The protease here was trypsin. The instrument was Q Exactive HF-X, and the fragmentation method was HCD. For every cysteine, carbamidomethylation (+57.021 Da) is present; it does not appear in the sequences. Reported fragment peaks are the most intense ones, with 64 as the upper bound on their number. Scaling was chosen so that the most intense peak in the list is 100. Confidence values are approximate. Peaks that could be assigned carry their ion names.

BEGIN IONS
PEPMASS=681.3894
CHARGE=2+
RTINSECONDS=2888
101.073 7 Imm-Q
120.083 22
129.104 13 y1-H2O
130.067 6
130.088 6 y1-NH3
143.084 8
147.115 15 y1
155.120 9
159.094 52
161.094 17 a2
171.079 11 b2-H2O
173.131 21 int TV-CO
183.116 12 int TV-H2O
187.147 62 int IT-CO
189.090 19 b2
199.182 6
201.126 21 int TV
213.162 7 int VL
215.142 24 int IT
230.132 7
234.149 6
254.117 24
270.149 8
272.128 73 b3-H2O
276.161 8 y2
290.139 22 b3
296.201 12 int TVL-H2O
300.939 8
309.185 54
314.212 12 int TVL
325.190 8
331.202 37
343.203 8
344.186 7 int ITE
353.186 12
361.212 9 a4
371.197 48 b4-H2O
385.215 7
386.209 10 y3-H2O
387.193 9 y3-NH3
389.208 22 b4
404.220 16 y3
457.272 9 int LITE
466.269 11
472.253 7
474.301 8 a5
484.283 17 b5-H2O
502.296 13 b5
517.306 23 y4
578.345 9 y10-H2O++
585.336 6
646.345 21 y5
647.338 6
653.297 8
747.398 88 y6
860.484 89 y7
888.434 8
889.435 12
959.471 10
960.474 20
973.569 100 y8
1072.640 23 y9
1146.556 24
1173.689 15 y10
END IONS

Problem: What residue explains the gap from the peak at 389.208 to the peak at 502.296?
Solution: The peaks are 113.088 apart, matching leucine or isoleucine (L/I) with residue mass 113.084.

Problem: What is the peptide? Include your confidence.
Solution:
1. TSTVLITELQEK | confident, 99%

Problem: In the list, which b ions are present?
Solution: b2, b3, b4 and b5.

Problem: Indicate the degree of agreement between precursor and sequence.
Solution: Against the calculated m/z of 681.3798, the error is +14.2 ppm.